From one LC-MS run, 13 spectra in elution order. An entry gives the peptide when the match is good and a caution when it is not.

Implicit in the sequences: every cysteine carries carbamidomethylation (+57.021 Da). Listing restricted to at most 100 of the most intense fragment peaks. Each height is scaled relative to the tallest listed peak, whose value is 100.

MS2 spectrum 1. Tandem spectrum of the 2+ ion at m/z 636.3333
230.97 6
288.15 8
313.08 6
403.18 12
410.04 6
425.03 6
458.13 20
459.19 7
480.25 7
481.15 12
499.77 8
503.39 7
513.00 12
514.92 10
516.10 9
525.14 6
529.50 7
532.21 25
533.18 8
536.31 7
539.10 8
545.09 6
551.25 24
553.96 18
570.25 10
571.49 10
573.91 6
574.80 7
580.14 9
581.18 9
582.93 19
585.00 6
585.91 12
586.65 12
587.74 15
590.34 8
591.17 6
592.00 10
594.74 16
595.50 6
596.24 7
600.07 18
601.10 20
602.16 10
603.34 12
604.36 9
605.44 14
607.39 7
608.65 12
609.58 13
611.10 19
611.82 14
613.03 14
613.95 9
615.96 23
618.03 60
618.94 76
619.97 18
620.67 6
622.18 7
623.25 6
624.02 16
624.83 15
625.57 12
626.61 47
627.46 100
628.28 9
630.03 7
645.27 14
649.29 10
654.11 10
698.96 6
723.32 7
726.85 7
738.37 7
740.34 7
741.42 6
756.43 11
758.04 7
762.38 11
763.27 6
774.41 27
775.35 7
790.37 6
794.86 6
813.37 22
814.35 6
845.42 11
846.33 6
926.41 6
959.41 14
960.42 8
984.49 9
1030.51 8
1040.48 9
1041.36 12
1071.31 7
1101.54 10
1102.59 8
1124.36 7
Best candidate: AVAANAEIEDLR [very high]
Chemical formula: C53H90N16O20
Specificity: one end was not made by the enzyme
Peak annotations: 288.15: y2, 313.08: b4, 403.18: y3, 481.15: b6-17, 532.21: y4, 533.18: y4 isotope, 551.25: y10^2, 627.46: precursor-18^2, 645.27: y5, 723.32: b8-17, 740.34: b8, 774.41: y6, 775.35: y6 isotope, 845.42: y7, 846.33: y7 isotope, 959.41: y8, 960.42: y8 isotope, 984.49: b10, 1030.51: y9, 1101.54: y10, 1102.59: y10 isotope

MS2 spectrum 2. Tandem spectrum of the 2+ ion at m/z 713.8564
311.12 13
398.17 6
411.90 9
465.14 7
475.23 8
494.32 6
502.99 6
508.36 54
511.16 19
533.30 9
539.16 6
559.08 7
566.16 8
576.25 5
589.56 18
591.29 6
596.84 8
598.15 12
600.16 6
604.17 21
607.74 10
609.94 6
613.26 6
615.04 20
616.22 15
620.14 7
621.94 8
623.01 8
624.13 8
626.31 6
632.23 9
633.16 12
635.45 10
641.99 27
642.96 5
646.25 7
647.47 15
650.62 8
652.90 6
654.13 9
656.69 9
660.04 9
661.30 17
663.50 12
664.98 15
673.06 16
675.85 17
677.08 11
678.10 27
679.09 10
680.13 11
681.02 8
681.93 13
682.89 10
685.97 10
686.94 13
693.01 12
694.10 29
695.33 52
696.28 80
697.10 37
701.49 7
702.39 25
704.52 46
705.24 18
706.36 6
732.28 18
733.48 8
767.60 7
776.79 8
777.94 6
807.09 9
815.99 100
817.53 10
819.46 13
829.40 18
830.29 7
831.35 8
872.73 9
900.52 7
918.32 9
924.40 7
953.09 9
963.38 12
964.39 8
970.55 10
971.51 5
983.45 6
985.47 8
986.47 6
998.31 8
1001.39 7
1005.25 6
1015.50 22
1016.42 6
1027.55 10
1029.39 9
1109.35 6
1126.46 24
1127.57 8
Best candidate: TFCVVSVGQTEAK isolated at M+1 [moderate]
Peak annotations: 508.36: b4, 576.25: y5, 633.16: y6, 694.10: b6, 704.52: precursor-18^2, 732.28: y7, 733.48: y7 isotope, 819.46: y8, 900.52: y9-18, 918.32: y9

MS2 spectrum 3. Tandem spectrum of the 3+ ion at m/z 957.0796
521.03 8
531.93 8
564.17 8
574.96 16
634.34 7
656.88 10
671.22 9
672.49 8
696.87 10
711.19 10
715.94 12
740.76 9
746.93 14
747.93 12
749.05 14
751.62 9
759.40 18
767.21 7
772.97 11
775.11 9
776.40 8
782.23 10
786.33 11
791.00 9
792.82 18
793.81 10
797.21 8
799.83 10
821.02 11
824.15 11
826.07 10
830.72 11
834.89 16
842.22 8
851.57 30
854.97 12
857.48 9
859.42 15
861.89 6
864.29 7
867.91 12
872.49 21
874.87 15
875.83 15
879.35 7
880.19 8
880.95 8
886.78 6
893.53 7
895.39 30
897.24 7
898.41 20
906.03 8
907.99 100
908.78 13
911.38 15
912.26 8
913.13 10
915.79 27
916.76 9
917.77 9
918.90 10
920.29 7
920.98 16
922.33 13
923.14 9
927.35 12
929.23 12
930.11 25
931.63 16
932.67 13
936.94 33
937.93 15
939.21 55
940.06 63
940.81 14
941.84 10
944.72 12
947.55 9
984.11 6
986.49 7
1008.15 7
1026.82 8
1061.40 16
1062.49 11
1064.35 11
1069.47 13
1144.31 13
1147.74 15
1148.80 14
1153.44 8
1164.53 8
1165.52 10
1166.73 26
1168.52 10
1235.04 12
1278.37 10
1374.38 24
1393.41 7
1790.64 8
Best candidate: AAVASYSDDTSGPESGPQSPSQSGEDWR isolated at M+1 [high]
Chemical formula: C118H174N34O50
Peak annotations: 574.96: y10^2, 715.94: y13^2, 759.40: y14^2, 797.21: b17^2, 824.15: y15^2, 859.42: y7-18, 872.49: y16^2, 880.19: b9, 944.72: y18^2, 1061.40: y9, 1062.49: y9 isotope, 1153.44: y22^2, 1235.04: y23^2, 1790.64: b19-17

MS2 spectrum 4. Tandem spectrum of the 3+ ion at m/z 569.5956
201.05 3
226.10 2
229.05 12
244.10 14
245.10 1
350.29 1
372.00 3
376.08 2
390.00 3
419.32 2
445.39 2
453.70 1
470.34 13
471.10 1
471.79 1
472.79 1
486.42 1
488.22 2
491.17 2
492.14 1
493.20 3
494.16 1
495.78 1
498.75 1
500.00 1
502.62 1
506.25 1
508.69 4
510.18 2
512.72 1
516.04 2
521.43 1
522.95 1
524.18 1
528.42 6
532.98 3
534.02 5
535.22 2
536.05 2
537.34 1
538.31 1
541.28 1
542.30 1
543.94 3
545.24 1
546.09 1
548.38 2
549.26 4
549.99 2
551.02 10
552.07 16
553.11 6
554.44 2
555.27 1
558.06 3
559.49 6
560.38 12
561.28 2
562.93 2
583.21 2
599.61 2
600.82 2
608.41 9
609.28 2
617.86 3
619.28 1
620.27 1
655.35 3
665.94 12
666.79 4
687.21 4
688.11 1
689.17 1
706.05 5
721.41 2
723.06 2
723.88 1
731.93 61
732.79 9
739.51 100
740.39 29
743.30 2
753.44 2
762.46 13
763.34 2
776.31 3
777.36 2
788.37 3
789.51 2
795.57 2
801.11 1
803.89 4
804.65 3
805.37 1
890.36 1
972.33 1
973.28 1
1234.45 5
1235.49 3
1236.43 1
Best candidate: VEFDERPPDDFDPK isolated at M+1 [very high]
Chemical formula: C76H108N18O27
Peak annotations: 201.05: a2, 229.05: b2, 244.10: y2, 491.17: b4, 608.41: y10^2, 665.94: y11^2, 731.93: b12^2, 739.51: y12^2, 776.31: b6, 803.89: y13^2

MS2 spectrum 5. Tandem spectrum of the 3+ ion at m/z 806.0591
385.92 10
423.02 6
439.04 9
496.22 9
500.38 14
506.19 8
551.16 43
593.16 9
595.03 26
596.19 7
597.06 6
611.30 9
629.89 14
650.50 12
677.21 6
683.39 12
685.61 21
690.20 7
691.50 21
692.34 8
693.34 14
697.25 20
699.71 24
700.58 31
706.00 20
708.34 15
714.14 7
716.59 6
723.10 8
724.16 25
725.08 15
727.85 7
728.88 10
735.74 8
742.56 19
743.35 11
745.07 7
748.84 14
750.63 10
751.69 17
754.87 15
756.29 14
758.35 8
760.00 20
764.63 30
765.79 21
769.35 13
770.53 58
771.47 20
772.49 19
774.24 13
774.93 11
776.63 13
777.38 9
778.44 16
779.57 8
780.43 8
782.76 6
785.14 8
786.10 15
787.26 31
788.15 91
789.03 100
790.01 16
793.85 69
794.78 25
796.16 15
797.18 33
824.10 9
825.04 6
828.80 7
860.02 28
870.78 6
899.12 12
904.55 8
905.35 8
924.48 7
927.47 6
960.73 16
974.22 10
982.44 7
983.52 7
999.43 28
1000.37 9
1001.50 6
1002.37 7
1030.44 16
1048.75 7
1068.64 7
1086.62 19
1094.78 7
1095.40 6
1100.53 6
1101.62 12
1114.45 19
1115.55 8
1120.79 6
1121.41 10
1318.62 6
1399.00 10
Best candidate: LLLEDGTGTTTNTVTNSNSSAYR isolated at M+1 [moderate]
Peak annotations: 496.22: y4, 500.38: y9^2, 650.50: b13-18^2, 697.25: y6, 742.56: b7, 758.35: y14^2, 860.02: b17^2, 960.73: b19^2, 974.22: y19^2, 982.44: y9-17, 999.43: y9, 1000.37: y9 isotope, 1121.41: b22^2

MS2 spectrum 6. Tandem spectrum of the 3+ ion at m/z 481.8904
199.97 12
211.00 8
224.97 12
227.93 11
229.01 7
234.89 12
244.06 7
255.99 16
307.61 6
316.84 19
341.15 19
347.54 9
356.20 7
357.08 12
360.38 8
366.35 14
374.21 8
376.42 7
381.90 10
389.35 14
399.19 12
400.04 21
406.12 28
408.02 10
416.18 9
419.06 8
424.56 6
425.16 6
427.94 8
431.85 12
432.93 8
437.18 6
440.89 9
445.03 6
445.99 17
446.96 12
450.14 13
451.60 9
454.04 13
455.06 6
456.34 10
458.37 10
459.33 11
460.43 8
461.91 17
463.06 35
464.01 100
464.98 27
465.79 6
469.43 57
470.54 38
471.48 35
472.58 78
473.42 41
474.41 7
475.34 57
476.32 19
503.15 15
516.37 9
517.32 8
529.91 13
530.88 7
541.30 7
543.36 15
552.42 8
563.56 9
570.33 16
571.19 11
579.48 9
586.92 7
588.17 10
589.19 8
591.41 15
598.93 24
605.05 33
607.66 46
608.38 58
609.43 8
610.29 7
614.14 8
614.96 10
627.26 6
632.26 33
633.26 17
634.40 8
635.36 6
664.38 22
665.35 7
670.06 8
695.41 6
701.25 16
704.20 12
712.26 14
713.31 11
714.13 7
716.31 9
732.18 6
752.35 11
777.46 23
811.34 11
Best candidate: SFGFDSAVEEAQR isolated at M+1 [very high]
Chemical formula: C62H91N17O23
Peak annotations: 356.20: y3-18, 366.35: y6^2, 374.21: y3, 503.15: y4 or y9^2, 605.05: y11^2, 632.26: y5, 633.26: y5 isotope, 712.26: b7, 811.34: b8

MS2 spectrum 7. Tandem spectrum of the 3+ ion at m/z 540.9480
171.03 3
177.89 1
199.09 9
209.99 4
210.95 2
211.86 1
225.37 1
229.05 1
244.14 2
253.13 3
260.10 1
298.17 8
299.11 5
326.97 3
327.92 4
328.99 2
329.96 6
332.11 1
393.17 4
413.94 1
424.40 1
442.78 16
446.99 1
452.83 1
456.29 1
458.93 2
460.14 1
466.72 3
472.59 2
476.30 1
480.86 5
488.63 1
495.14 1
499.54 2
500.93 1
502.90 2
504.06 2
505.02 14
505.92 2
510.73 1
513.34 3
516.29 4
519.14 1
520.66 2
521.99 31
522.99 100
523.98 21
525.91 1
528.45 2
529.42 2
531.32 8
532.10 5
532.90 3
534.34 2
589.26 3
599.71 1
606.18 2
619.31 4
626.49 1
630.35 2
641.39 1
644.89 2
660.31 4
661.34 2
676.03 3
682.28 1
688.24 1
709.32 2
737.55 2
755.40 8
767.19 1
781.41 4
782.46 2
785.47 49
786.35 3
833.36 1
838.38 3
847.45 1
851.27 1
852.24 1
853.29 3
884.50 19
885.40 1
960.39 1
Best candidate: FKDLVDEIAEQQGK isolated at M+1 [moderate]
Peak annotations: 442.78: y8-18^2, 480.86: b8^2, 516.29: b9^2, 589.26: y5, 644.89: b11^2, 660.31: y6, 661.34: y6 isotope, 884.50: y8-18, 885.40: y8-18 isotope

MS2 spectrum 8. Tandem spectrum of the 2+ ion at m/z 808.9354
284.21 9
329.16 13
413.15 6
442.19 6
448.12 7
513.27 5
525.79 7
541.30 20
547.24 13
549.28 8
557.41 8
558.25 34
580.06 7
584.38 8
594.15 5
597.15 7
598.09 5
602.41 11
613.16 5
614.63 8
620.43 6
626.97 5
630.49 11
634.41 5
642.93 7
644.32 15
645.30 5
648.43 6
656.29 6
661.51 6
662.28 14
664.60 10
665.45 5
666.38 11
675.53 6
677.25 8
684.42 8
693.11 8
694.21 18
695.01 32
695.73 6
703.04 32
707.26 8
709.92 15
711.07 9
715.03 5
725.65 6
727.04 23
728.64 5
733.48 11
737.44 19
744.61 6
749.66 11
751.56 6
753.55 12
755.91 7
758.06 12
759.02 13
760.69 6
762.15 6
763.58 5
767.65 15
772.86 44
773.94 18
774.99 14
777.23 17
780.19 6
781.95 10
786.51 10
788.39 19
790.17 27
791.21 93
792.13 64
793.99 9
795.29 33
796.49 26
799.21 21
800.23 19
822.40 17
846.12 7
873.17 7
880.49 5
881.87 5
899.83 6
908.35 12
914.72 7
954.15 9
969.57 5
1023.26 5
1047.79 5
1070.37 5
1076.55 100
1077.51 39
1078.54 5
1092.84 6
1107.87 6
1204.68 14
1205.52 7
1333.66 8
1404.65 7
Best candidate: LVAEQPAIFTGSEVR [very high]
Chemical formula: C72H117N19O23
Specificity: one end was not made by the enzyme
Peak annotations: 284.21: b3, 413.15: b4, 513.27: a5, 541.30: b5, 547.24: y5, 620.43: b6-18, 648.43: y6, 703.04: y13^2, 795.29: y7, 822.40: b8, 908.35: y8, 969.57: b9, 1076.55: y10, 1077.51: y10 isotope, 1204.68: y11, 1205.52: y11 isotope, 1333.66: y12, 1404.65: y13

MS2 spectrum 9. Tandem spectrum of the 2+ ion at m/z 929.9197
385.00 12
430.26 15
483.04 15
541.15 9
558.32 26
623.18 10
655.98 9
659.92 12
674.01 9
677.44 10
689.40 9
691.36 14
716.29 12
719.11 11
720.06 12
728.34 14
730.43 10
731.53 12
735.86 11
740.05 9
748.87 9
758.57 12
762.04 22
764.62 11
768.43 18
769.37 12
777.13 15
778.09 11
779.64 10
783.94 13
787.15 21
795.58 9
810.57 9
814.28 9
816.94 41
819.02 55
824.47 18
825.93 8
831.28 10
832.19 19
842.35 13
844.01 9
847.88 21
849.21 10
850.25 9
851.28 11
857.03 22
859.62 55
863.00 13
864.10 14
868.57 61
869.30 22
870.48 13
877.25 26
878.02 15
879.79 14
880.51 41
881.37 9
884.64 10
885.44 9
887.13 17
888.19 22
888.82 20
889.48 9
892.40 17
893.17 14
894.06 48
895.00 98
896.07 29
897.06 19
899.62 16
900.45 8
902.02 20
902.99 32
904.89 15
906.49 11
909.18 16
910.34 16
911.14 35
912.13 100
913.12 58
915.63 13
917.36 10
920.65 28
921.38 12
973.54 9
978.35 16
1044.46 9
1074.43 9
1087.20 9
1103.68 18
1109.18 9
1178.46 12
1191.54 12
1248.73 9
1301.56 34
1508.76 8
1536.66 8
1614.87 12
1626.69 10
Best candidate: DNSLKPEDYEGGTFTVS [very high]
Chemical formula: C80H119N19O32
Specificity: one end was not made by the enzyme
Peak annotations: 430.26: b4, 541.15: b5-17, 558.32: b5, 1044.46: b9-18, 1191.54: b10, 1248.73: b11, 1301.56: y12, 1536.66: b14-17

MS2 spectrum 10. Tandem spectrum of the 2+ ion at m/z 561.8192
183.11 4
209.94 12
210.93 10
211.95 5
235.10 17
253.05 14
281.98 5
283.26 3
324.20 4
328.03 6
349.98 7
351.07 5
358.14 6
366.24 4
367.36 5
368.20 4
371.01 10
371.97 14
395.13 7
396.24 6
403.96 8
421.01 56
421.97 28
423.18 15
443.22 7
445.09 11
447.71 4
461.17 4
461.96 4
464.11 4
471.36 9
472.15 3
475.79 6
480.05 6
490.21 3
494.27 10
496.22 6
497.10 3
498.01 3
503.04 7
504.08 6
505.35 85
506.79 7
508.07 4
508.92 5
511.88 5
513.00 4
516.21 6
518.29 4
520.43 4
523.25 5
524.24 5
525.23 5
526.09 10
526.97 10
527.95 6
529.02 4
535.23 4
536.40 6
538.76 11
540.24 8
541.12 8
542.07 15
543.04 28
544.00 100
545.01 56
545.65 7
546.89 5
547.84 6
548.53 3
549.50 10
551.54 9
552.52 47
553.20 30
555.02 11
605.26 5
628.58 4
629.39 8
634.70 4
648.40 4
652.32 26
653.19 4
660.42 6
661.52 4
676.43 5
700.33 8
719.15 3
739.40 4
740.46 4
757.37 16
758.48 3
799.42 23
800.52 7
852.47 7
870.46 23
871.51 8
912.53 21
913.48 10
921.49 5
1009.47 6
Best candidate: IPLFSAAGLPH [very high]
Chemical formula: C54H83N13O13
Specificity: one end was not made by the enzyme
Peak annotations: 183.11: a2, 235.10: y2-18, 253.05: y2, 324.20: b3, 366.24: y3, 423.18: y4, 443.22: a4, 471.36: b4, 494.27: y5, 505.35: y10^2, 540.24: b5-18, 552.52: precursor-18^2, 629.39: b6, 652.32: y7, 653.19: y7 isotope, 700.33: b7, 739.40: b8-18, 757.37: b8, 758.48: b8 isotope, 799.42: y8, 800.52: y8 isotope, 852.47: b9-18, 870.46: b9, 871.51: b9 isotope, 912.53: y9, 913.48: y9 isotope, 1009.47: y10

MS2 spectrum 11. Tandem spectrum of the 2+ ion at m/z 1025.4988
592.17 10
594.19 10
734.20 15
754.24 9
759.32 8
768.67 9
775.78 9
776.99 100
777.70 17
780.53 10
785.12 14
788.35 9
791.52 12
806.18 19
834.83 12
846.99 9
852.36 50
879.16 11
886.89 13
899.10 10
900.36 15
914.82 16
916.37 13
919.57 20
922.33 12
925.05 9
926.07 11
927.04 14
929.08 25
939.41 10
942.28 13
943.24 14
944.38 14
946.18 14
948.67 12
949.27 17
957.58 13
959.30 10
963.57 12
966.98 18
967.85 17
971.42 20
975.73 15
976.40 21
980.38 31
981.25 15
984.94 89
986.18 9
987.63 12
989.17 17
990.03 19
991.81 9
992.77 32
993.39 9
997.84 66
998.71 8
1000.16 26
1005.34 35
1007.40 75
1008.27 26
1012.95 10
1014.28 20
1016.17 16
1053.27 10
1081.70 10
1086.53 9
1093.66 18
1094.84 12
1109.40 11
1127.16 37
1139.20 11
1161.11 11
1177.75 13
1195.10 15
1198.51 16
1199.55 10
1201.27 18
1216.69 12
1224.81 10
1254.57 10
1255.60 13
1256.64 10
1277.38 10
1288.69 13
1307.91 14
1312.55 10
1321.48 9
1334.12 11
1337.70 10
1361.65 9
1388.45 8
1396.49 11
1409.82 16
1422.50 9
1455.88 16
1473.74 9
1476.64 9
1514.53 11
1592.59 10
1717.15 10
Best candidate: NTVEDEAVVLGAGAFEMAAR [low]
Peak annotations: 759.32: b7, 852.36: y8, 939.41: b9-18, 957.58: b9, 980.38: y10, 981.25: y10 isotope, 1093.66: y11, 1094.84: y11 isotope, 1109.40: b11-18, 1198.51: b12, 1199.55: b12 isotope, 1255.60: b13, 1256.64: b13 isotope, 1473.74: b15 or y15-18

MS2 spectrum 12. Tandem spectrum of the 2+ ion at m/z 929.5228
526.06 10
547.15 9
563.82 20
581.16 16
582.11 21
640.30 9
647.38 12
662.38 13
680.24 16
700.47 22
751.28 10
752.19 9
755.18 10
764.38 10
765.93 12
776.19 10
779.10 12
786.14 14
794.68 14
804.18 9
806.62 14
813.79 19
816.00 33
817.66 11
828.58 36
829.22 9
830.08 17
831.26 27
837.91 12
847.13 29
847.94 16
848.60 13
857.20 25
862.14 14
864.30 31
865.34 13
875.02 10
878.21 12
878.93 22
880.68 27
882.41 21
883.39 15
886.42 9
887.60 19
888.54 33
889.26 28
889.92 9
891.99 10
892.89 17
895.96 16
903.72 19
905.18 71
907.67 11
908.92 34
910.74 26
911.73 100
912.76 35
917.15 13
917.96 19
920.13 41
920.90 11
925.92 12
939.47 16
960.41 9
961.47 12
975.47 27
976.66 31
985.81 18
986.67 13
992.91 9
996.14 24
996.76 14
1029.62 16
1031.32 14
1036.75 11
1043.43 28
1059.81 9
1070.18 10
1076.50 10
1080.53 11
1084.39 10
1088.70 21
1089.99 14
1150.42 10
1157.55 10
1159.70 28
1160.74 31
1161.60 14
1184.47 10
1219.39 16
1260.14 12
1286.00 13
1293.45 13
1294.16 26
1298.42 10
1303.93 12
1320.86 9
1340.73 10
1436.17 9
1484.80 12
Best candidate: EPPQFVALFQPMVILK isolated at M+1 [very high]
Chemical formula: C90H141N19O21S
Peak annotations: 700.47: y6, 816.00: y14^2, 828.58: y7, 882.41: b8, 883.39: b8 isotope, 920.13: precursor-18^2, 1029.62: b9, 1088.70: y9, 1157.55: b10, 1159.70: y10, 1484.80: b13

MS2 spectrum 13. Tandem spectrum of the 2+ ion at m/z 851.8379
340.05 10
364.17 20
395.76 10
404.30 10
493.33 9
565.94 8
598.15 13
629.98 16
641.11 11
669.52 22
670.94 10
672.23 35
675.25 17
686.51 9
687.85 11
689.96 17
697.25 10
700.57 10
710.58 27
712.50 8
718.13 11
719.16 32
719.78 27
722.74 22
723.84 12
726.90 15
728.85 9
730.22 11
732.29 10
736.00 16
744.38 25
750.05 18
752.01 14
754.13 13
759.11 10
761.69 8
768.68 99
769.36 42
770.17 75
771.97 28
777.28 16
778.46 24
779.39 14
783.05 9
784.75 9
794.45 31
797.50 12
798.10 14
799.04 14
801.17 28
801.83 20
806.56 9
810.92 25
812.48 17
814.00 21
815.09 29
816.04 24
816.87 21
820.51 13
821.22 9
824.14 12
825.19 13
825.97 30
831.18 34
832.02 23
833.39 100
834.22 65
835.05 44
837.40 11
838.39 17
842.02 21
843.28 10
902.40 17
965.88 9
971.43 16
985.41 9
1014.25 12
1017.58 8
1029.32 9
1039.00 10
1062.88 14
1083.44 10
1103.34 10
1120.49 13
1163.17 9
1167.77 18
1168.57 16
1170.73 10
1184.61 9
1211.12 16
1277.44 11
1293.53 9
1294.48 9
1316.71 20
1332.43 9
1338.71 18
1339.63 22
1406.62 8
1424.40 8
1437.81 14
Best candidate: SGLIDDMGIEDM[+15.9949]MME [low]; SGLIDDMGIEDMM[+15.9949]ME [very low]
Peak annotations (best match): 672.23: y5, 732.29: b7, 801.17: y6, 902.40: b9, 971.43: y8, 1293.53: b12, 1294.48: b12 isotope, 1332.43: y11, 1406.62: b13-18, 1424.40: b13

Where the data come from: Only two runs are present: one labelled as a control and one labelled 'PDSSalt', probably a salt treatment or a different sample type. The digesting enzyme was trypsin. The fragments were produced by CID. The fragment scans are low resolution (about ±0.5 m/z).